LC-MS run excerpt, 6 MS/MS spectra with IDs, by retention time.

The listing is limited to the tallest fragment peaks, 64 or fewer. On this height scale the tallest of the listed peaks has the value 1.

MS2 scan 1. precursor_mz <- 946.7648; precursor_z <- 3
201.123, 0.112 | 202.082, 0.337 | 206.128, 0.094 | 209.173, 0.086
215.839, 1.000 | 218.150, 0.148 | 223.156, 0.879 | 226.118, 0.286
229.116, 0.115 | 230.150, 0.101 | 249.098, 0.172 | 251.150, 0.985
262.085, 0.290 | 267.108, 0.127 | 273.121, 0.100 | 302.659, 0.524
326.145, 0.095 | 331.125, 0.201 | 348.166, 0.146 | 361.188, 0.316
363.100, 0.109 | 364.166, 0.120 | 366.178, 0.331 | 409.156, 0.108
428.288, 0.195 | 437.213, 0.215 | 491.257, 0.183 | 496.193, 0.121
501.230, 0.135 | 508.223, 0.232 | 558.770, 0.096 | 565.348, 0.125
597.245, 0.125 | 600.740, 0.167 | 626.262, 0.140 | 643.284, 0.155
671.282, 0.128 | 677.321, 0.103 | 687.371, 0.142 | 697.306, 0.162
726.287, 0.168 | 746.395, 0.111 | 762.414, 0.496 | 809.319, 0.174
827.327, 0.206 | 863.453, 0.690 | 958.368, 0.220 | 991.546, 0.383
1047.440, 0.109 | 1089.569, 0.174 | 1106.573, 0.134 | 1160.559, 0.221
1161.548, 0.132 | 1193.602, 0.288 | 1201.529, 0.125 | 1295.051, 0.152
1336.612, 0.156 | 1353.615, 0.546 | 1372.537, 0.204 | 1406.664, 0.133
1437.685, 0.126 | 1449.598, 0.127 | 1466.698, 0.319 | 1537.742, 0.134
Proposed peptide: HLDAC[+57.0215]ETMGNATAIC[+57.0215]SDKTGTLTTNR - confident
Identified fragments:
201.123, 0.112 (internal-LD-CO) | 202.082, 0.337 (n/a) | 206.128, 0.094 (n/a) | 209.173, 0.086 (n/a)
215.839, 1.000 (n/a) | 218.150, 0.148 (n/a) | 223.156, 0.879 (a2) | 226.118, 0.286 (n/a)
229.116, 0.115 (internal-LD) | 230.150, 0.101 (internal-KT) | 249.098, 0.172 (n/a) | 251.150, 0.985 (b2)
262.085, 0.290 (n/a) | 267.108, 0.127 (n/a) | 273.121, 0.100 (n/a) | 302.659, 0.524 (n/a)
326.145, 0.095 (n/a) | 331.125, 0.201 (n/a) | 348.166, 0.146 (b3-H2O) | 361.188, 0.316 (n/a)
363.100, 0.109 (n/a) | 364.166, 0.120 (n/a) | 366.178, 0.331 (b3) | 409.156, 0.108 (n/a)
428.288, 0.195 (n/a) | 437.213, 0.215 (b4) | 491.257, 0.183 (y4) | 496.193, 0.121 (n/a)
501.230, 0.135 (n/a) | 508.223, 0.232 (n/a) | 558.770, 0.096 (n/a) | 565.348, 0.125 (n/a)
597.245, 0.125 (b5) | 600.740, 0.167 (b11^2+) | 626.262, 0.140 (n/a) | 643.284, 0.155 (n/a)
671.282, 0.128 (n/a) | 677.321, 0.103 (y12^2+) | 687.371, 0.142 (y6-H2O) | 697.306, 0.162 (n/a)
726.287, 0.168 (b6) | 746.395, 0.111 (n/a) | 762.414, 0.496 (y7) | 809.319, 0.174 (b7-H2O)
827.327, 0.206 (b7) | 863.453, 0.690 (y8) | 958.368, 0.220 (b8) | 991.546, 0.383 (y9)
1047.440, 0.109 (n/a) | 1089.569, 0.174 (y10-NH3) | 1106.573, 0.134 (y10) | 1160.559, 0.221 (n/a)
1161.548, 0.132 (n/a) | 1193.602, 0.288 (y11) | 1201.529, 0.125 (y22^2+) | 1295.051, 0.152 (n/a)
1336.612, 0.156 (y12-NH3) | 1353.615, 0.546 (y12) | 1372.537, 0.204 (b13) | 1406.664, 0.133 (n/a)
1437.685, 0.126 (n/a) | 1449.598, 0.127 (n/a) | 1466.698, 0.319 (y13) | 1537.742, 0.134 (y14)

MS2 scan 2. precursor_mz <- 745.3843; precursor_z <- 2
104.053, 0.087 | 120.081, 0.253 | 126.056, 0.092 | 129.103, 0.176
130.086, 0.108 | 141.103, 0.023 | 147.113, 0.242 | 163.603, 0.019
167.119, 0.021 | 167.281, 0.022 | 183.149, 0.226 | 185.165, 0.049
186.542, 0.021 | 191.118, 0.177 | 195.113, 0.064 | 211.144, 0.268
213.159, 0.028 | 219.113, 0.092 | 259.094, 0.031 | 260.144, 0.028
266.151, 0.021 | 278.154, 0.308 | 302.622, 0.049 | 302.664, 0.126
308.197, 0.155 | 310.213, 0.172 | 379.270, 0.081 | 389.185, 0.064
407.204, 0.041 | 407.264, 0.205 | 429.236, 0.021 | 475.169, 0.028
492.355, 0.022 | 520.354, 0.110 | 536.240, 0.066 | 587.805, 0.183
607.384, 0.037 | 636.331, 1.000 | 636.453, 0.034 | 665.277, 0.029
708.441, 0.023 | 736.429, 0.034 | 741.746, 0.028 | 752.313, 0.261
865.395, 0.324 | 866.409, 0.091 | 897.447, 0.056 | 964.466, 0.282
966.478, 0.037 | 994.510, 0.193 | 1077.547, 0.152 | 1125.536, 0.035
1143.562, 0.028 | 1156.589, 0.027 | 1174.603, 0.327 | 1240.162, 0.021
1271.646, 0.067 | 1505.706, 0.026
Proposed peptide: FAPPLVISEEEMK - confident
Identified fragments:
104.053, 0.087 (imm M) | 120.081, 0.253 (imm F) | 126.056, 0.092 (n/a) | 129.103, 0.176 (y1-H2O)
130.086, 0.108 (y1-NH3) | 141.103, 0.023 (n/a) | 147.113, 0.242 (y1) | 163.603, 0.019 (n/a)
167.119, 0.021 (internal-PP-CO) | 167.281, 0.022 (n/a) | 183.149, 0.226 (internal-PL-CO) | 185.165, 0.049 (internal-LV-CO)
186.542, 0.021 (n/a) | 191.118, 0.177 (a2) | 195.113, 0.064 (internal-PP) | 211.144, 0.268 (internal-PL)
213.159, 0.028 (internal-LV) | 219.113, 0.092 (b2) | 259.094, 0.031 (internal-EE) | 260.144, 0.028 (y2-H2O)
266.151, 0.021 (internal-APP) | 278.154, 0.308 (y2) | 302.622, 0.049 (n/a) | 302.664, 0.126 (n/a)
308.197, 0.155 (internal-PPL) | 310.213, 0.172 (internal-PLV) | 379.270, 0.081 (n/a) | 389.185, 0.064 (y3-H2O)
407.204, 0.041 (n/a) | 407.264, 0.205 (internal-PPLV) | 429.236, 0.021 (internal-VISE) | 475.169, 0.028 (internal-SEEE)
492.355, 0.022 (n/a) | 520.354, 0.110 (n/a) | 536.240, 0.066 (y4) | 587.805, 0.183 (y10^2+)
607.384, 0.037 (internal-PPLVIS) | 636.331, 1.000 (y11^2+) | 636.453, 0.034 (n/a) | 665.277, 0.029 (y5)
708.441, 0.023 (n/a) | 736.429, 0.034 (n/a) | 741.746, 0.028 (n/a) | 752.313, 0.261 (y6)
865.395, 0.324 (y7) | 866.409, 0.091 (n/a) | 897.447, 0.056 (n/a) | 964.466, 0.282 (y8)
966.478, 0.037 (n/a) | 994.510, 0.193 (n/a) | 1077.547, 0.152 (y9) | 1125.536, 0.035 (n/a)
1143.562, 0.028 (n/a) | 1156.589, 0.027 (y10-H2O) | 1174.603, 0.327 (y10) | 1240.162, 0.021 (n/a)
1271.646, 0.067 (y11) | 1505.706, 0.026 (n/a)

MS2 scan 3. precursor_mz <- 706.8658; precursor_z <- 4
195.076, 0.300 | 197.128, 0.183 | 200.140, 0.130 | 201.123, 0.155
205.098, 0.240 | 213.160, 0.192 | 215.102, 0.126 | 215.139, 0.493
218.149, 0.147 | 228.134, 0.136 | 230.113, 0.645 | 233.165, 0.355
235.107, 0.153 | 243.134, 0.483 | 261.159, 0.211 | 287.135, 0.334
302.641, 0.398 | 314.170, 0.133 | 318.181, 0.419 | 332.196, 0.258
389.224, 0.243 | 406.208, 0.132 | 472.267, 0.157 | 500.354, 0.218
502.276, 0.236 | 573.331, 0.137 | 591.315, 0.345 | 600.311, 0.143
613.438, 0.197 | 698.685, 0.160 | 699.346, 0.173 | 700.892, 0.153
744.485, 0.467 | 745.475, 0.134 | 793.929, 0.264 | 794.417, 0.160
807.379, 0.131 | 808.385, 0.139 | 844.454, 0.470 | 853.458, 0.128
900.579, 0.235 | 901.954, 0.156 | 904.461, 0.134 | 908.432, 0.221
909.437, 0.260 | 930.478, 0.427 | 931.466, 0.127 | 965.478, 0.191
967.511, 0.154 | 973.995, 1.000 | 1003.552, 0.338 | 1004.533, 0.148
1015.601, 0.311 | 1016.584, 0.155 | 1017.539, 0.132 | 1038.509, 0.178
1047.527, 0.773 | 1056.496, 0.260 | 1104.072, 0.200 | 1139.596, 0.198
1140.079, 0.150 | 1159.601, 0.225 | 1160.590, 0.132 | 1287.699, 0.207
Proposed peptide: TQGFLALFSGDTGEIKSEVRDQINAK - confident
Identified fragments:
195.076, 0.300 (n/a) | 197.128, 0.183 (n/a) | 200.140, 0.130 (y2-H2O) | 201.123, 0.155 (y2-NH3)
205.098, 0.240 (internal-GF) | 213.160, 0.192 (n/a) | 215.102, 0.126 (n/a) | 215.139, 0.493 (internal-EI-CO)
218.149, 0.147 (y2) | 228.134, 0.136 (internal-IN) | 230.113, 0.645 (b2) | 233.165, 0.355 (internal-FL-CO)
235.107, 0.153 (internal-FS) | 243.134, 0.483 (internal-EI) | 261.159, 0.211 (internal-FL) | 287.135, 0.334 (b3)
302.641, 0.398 (n/a) | 314.170, 0.133 (n/a) | 318.181, 0.419 (internal-GFL) | 332.196, 0.258 (y3)
389.224, 0.243 (n/a) | 406.208, 0.132 (n/a) | 472.267, 0.157 (y8^2+) | 500.354, 0.218 (n/a)
502.276, 0.236 (n/a) | 573.331, 0.137 (y5) | 591.315, 0.345 (n/a) | 600.311, 0.143 (b6-H2O)
613.438, 0.197 (n/a) | 698.685, 0.160 (y19^3+) | 699.346, 0.173 (n/a) | 700.892, 0.153 (y12^2+)
744.485, 0.467 (n/a) | 745.475, 0.134 (n/a) | 793.929, 0.264 (y14^2+) | 794.417, 0.160 (n/a)
807.379, 0.131 (n/a) | 808.385, 0.139 (n/a) | 844.454, 0.470 (y7) | 853.458, 0.128 (n/a)
900.579, 0.235 (n/a) | 901.954, 0.156 (y16^2+) | 904.461, 0.134 (n/a) | 908.432, 0.221 (n/a)
909.437, 0.260 (n/a) | 930.478, 0.427 (y17^2+) | 931.466, 0.127 (n/a) | 965.478, 0.191 (y18-NH3^2+)
967.511, 0.154 (n/a) | 973.995, 1.000 (y18^2+) | 1003.552, 0.338 (n/a) | 1004.533, 0.148 (b10-H2O)
1015.601, 0.311 (n/a) | 1016.584, 0.155 (n/a) | 1017.539, 0.132 (n/a) | 1038.509, 0.178 (y19-H2O^2+)
1047.527, 0.773 (y19^2+) | 1056.496, 0.260 (n/a) | 1104.072, 0.200 (y20^2+) | 1139.596, 0.198 (y21^2+)
1140.079, 0.150 (n/a) | 1159.601, 0.225 (y10) | 1160.590, 0.132 (n/a) | 1287.699, 0.207 (y11)
Probably mixed in: SVLDHFNYKDGVMIIIVR (3+), giving 500.354 -> y4, 613.438 -> y5, 699.346 -> b6, 1015.601 -> y9

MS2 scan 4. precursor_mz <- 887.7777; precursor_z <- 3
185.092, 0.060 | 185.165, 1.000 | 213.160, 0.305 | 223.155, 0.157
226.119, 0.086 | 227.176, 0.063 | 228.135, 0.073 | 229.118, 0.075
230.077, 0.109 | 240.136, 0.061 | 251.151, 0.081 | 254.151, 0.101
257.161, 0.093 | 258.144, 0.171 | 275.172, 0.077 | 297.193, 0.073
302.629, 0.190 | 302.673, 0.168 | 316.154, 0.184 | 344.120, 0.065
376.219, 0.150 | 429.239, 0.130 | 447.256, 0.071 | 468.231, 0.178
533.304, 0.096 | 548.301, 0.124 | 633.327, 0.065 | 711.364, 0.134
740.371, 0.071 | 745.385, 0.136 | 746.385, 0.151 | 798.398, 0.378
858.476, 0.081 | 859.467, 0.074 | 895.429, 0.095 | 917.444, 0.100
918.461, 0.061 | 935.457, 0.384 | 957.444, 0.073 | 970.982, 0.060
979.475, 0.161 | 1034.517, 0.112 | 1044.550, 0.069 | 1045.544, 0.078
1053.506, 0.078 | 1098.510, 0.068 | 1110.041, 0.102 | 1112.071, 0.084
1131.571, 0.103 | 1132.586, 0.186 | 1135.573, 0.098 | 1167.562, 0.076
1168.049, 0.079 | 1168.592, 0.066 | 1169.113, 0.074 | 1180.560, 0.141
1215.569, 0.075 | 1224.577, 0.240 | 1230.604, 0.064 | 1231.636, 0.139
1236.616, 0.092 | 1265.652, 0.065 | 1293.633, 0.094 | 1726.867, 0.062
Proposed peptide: VIHDNFGIVEGLMTTVHSYTATQK - probable
Identified fragments:
185.092, 0.060 (n/a) | 185.165, 1.000 (a2) | 213.160, 0.305 (b2) | 223.155, 0.157 (internal-IH-CO)
226.119, 0.086 (n/a) | 227.176, 0.063 (n/a) | 228.135, 0.073 (n/a) | 229.118, 0.075 (internal-VE)
230.077, 0.109 (internal-DN) | 240.136, 0.061 (n/a) | 251.151, 0.081 (internal-IH) | 254.151, 0.101 (n/a)
257.161, 0.093 (y2-H2O) | 258.144, 0.171 (y2-NH3) | 275.172, 0.077 (y2) | 297.193, 0.073 (n/a)
302.629, 0.190 (n/a) | 302.673, 0.168 (n/a) | 316.154, 0.184 (n/a) | 344.120, 0.065 (n/a)
376.219, 0.150 (y3) | 429.239, 0.130 (y4-H2O) | 447.256, 0.071 (y4) | 468.231, 0.178 (y8^2+)
533.304, 0.096 (n/a) | 548.301, 0.124 (y5) | 633.327, 0.065 (n/a) | 711.364, 0.134 (y6)
740.371, 0.071 (n/a) | 745.385, 0.136 (n/a) | 746.385, 0.151 (n/a) | 798.398, 0.378 (y7)
858.476, 0.081 (n/a) | 859.467, 0.074 (n/a) | 895.429, 0.095 (n/a) | 917.444, 0.100 (y8-H2O)
918.461, 0.061 (n/a) | 935.457, 0.384 (y8) | 957.444, 0.073 (n/a) | 970.982, 0.060 (n/a)
979.475, 0.161 (n/a) | 1034.517, 0.112 (y9) | 1044.550, 0.069 (n/a) | 1045.544, 0.078 (n/a)
1053.506, 0.078 (n/a) | 1098.510, 0.068 (n/a) | 1110.041, 0.102 (n/a) | 1112.071, 0.084 (n/a)
1131.571, 0.103 (n/a) | 1132.586, 0.186 (n/a) | 1135.573, 0.098 (y10) | 1167.562, 0.076 (n/a)
1168.049, 0.079 (n/a) | 1168.592, 0.066 (n/a) | 1169.113, 0.074 (n/a) | 1180.560, 0.141 (n/a)
1215.569, 0.075 (n/a) | 1224.577, 0.240 (n/a) | 1230.604, 0.064 (n/a) | 1231.636, 0.139 (n/a)
1236.616, 0.092 (y11) | 1265.652, 0.065 (n/a) | 1293.633, 0.094 (n/a) | 1726.867, 0.062 (b16)

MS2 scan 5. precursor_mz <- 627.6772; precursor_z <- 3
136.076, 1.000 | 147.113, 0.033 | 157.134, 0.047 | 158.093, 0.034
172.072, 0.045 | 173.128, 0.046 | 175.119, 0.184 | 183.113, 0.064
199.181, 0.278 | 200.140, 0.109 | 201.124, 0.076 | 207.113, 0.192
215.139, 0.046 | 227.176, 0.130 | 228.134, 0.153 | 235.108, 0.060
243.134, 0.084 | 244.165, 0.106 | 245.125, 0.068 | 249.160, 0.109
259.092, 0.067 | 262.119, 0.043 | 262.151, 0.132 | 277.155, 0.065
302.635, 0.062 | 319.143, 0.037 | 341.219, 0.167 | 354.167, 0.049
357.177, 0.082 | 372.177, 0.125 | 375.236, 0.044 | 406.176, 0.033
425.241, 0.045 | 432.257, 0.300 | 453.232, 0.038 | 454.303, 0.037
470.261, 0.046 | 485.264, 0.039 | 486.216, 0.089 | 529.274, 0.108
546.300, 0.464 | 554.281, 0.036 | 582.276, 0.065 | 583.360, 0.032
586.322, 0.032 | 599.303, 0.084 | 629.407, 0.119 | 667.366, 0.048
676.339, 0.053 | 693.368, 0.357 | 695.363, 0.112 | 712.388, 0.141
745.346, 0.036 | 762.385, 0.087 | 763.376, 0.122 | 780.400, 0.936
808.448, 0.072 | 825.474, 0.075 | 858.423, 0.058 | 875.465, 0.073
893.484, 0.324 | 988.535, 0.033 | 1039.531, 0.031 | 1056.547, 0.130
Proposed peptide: LLNLEELYLSFNGISR - confident
Identified fragments:
136.076, 1.000 (imm Y) | 147.113, 0.033 (n/a) | 157.134, 0.047 (n/a) | 158.093, 0.034 (y1-NH3)
172.072, 0.045 (internal-NG) | 173.128, 0.046 (internal-LS-CO) | 175.119, 0.184 (y1) | 183.113, 0.064 (internal-LS-H2O)
199.181, 0.278 (a2) | 200.140, 0.109 (internal-LN-CO) | 201.124, 0.076 (internal-LS) | 207.113, 0.192 (internal-SF-CO)
215.139, 0.046 (internal-LE-CO) | 227.176, 0.130 (b2) | 228.134, 0.153 (internal-LN) | 235.108, 0.060 (internal-SF)
243.134, 0.084 (internal-LE) | 244.165, 0.106 (n/a) | 245.125, 0.068 (y2-NH3) | 249.160, 0.109 (internal-LY-CO)
259.092, 0.067 (internal-EE) | 262.119, 0.043 (internal-FN) | 262.151, 0.132 (y2) | 277.155, 0.065 (internal-LY)
302.635, 0.062 (n/a) | 319.143, 0.037 (internal-FNG) | 341.219, 0.167 (b3) | 354.167, 0.049 (internal-LEE-H2O)
357.177, 0.082 (internal-NLE) | 372.177, 0.125 (internal-LEE) | 375.236, 0.044 (y3) | 406.176, 0.033 (n/a)
425.241, 0.045 (n/a) | 432.257, 0.300 (y4) | 453.232, 0.038 (n/a) | 454.303, 0.037 (b4)
470.261, 0.046 (internal-LNLE) | 485.264, 0.039 (internal-LEEL) | 486.216, 0.089 (internal-NLEE) | 529.274, 0.108 (y5-NH3)
546.300, 0.464 (y5) | 554.281, 0.036 (n/a) | 582.276, 0.065 (n/a) | 583.360, 0.032 (n/a)
586.322, 0.032 (n/a) | 599.303, 0.084 (n/a) | 629.407, 0.119 (n/a) | 667.366, 0.048 (n/a)
676.339, 0.053 (y6-NH3) | 693.368, 0.357 (y6) | 695.363, 0.112 (b6-NH3) | 712.388, 0.141 (b6)
745.346, 0.036 (n/a) | 762.385, 0.087 (y7-H2O) | 763.376, 0.122 (y7-NH3) | 780.400, 0.936 (y7)
808.448, 0.072 (b7-NH3) | 825.474, 0.075 (b7) | 858.423, 0.058 (n/a) | 875.465, 0.073 (n/a)
893.484, 0.324 (y8) | 988.535, 0.033 (b8) | 1039.531, 0.031 (y9-NH3) | 1056.547, 0.130 (y9)

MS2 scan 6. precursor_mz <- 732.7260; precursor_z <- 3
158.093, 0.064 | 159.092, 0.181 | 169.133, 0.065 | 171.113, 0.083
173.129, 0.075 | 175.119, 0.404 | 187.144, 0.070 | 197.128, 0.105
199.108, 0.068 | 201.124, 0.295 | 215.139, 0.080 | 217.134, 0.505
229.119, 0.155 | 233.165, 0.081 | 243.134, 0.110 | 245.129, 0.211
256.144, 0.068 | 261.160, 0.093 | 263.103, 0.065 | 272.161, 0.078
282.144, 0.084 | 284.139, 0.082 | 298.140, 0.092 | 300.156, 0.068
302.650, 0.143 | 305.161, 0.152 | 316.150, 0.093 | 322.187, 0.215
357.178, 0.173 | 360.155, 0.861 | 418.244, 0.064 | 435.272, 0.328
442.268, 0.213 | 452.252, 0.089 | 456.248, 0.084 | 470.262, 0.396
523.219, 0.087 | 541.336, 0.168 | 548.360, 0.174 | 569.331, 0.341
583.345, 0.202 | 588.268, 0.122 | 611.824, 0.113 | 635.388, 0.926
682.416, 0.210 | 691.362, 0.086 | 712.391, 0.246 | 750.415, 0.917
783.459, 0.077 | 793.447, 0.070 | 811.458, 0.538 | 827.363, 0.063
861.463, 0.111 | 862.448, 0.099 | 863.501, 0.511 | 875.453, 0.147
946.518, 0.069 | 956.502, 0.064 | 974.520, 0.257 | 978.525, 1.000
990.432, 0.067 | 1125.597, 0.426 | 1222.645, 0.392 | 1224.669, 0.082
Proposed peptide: VPTTGIIEYPFDLDSIIFR - confident
Identified fragments:
158.093, 0.064 (y1-NH3) | 159.092, 0.181 (n/a) | 169.133, 0.065 (a2) | 171.113, 0.083 (internal-GI)
173.129, 0.075 (internal-SI-CO) | 175.119, 0.404 (y1) | 187.144, 0.070 (n/a) | 197.128, 0.105 (b2)
199.108, 0.068 (internal-PT) | 201.124, 0.295 (internal-SI) | 215.139, 0.080 (internal-IE-CO) | 217.134, 0.505 (internal-PF-CO)
229.119, 0.155 (internal-DL) | 233.165, 0.081 (internal-IF-CO) | 243.134, 0.110 (internal-IE) | 245.129, 0.211 (internal-PF)
256.144, 0.068 (n/a) | 261.160, 0.093 (internal-IF) | 263.103, 0.065 (internal-FD) | 272.161, 0.078 (internal-TGI)
282.144, 0.084 (internal-PTT-H2O) | 284.139, 0.082 (n/a) | 298.140, 0.092 (internal-LDS-H2O) | 300.156, 0.068 (internal-PTT)
302.650, 0.143 (n/a) | 305.161, 0.152 (y2-NH3) | 316.150, 0.093 (internal-LDS) | 322.187, 0.215 (y2)
357.178, 0.173 (internal-PTTG) | 360.155, 0.861 (internal-PFD) | 418.244, 0.064 (y3-NH3) | 435.272, 0.328 (y3)
442.268, 0.213 (n/a) | 452.252, 0.089 (n/a) | 456.248, 0.084 (b5) | 470.262, 0.396 (internal-PTTGI)
523.219, 0.087 (internal-YPFD) | 541.336, 0.168 (a6) | 548.360, 0.174 (y4) | 569.331, 0.341 (b6)
583.345, 0.202 (internal-PTTGII) | 588.268, 0.122 (internal-PFDLD) | 611.824, 0.113 (y10^2+) | 635.388, 0.926 (y5)
682.416, 0.210 (b7) | 691.362, 0.086 (n/a) | 712.391, 0.246 (n/a) | 750.415, 0.917 (y6)
783.459, 0.077 (a8) | 793.447, 0.070 (b8-H2O) | 811.458, 0.538 (b8) | 827.363, 0.063 (n/a)
861.463, 0.111 (n/a) | 862.448, 0.099 (y14-NH3^2+) | 863.501, 0.511 (y7) | 875.453, 0.147 (n/a)
946.518, 0.069 (n/a) | 956.502, 0.064 (b9-H2O) | 974.520, 0.257 (b9) | 978.525, 1.000 (y8)
990.432, 0.067 (n/a) | 1125.597, 0.426 (y9) | 1222.645, 0.392 (y10) | 1224.669, 0.082 (n/a)

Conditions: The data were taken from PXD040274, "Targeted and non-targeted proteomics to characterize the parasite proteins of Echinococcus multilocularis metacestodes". This one is from Echinococcus multilocularis. Recorded for this sample: material: metacestode vesicle tissue; method: nanoLC C18, Q Exactive, data-dependent label-free. Protein cleavage by trypsin. Fragmentation technique: HCD.